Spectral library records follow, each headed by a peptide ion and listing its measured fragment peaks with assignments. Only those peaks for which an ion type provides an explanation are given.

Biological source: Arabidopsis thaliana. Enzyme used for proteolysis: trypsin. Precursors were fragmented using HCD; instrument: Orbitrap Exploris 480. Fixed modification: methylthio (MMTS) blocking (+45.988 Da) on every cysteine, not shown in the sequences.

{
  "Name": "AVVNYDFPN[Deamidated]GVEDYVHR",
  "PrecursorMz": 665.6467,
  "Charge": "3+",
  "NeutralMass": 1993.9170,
  "ions": [[120.081,0.316,"Imm-F"],[129.103,0.538,"internal GV-CO"],[136.076,0.199,"Imm-Y"],[143.118,0.758,"a2"],[157.097,0.074,"internal GV"],[171.113,0.558,"b2"],[175.119,0.264,"y1"],[186.124,0.060,"internal VN-CO"],[201.124,0.139,"internal VE-CO"],[213.088,0.079,"internal PN[Deamidated]"],[214.119,0.257,"internal VN"],[229.119,0.119,"internal VE"],[250.119,0.131,"internal NY-CO"],[270.110,0.060,"internal PN[Deamidated]G"],[270.182,0.105,"b3"],[278.114,0.231,"internal NY"],[279.098,0.094,"internal YD"],[312.178,0.121,"y2"],[369.178,0.071,"internal PN[Deamidated]GV"],[393.142,0.218,"internal NYD"],[411.248,0.075,"y3"],[475.183,0.064,"internal DFPN[Deamidated]"],[492.211,0.070,"internal VNYD"],[545.255,0.081,"y9^2"],[574.310,0.165,"y4"],[584.775,0.086,"y10-H2O^2"],[593.780,1.000,"y10^2"],[613.249,0.070,"internal PN[Deamidated]GVED"],[689.337,0.177,"y5"],[818.382,0.274,"y6"],[974.470,0.266,"y8"],[1089.498,0.388,"y9"],[1168.540,0.134,"y10-H2O"],[1186.551,0.725,"y10"],[1448.652,0.061,"y12"]]
}
Reliability: firm

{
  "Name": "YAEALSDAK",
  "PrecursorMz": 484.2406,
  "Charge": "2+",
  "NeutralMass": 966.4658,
  "ions": [[129.103,0.256,"y1-H2O"],[130.087,0.071,"y1-NH3"],[136.076,1.000,"Imm-Y"],[147.113,0.144,"y1"],[173.093,0.027,"internal AE-CO"],[185.129,0.035,"internal AL"],[200.140,0.022,"y2-H2O"],[201.088,0.073,"internal AE"],[201.124,0.018,"y2-NH3"],[203.068,0.017,"internal SD"],[207.114,0.517,"a2"],[218.151,0.212,"y2"],[235.109,0.222,"b2"],[272.126,0.046,"internal AEA"],[296.161,0.021,"internal EAL-H2O"],[314.173,0.013,"internal EAL"],[316.152,0.030,"y3-NH3"],[333.179,0.066,"y3"],[364.152,0.033,"b3"],[387.187,0.017,"internal ALSD"],[402.201,0.024,"y4-H2O"],[420.211,0.129,"y4"],[533.294,0.121,"y5"],[604.332,0.165,"y6"],[715.363,0.078,"y7-H2O"],[733.375,0.342,"y7"],[804.412,0.249,"y8"]]
}
Reliability: firm

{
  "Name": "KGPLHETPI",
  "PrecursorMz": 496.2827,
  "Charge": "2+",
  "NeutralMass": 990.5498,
  "ions": [[186.124,0.019,"b2"],[199.109,0.025,"internal TP"],[229.155,1.000,"y2"],[267.109,0.037,"internal HE"],[267.164,0.022,"b5^2"],[323.171,0.025,"b6-NH3^2"],[330.203,0.054,"y3"],[331.685,0.051,"b6^2"],[350.146,0.022,"internal HET-H2O"],[368.157,0.025,"internal HET"],[373.204,0.038,"b7-H2O^2"],[373.699,0.021,"b7-NH3^2"],[382.209,0.064,"b7^2"],[405.225,0.048,"internal GPLH"],[421.729,0.026,"b8-H2O^2"],[430.736,0.048,"b8^2"],[477.247,0.020,"internal PLHE"],[487.277,0.040,"p-H2O^2"],[505.325,0.022,"a5"],[533.321,0.084,"b5"],[578.297,0.053,"y5-H2O"],[634.369,0.031,"a6"],[644.353,0.020,"b6-H2O"],[662.364,0.088,"b6"],[735.416,0.095,"a7"],[745.401,0.147,"b7-H2O"],[763.411,0.296,"b7"],[845.456,0.031,"y8-H2O"],[863.460,0.023,"y8"]]
}
Reliability: firm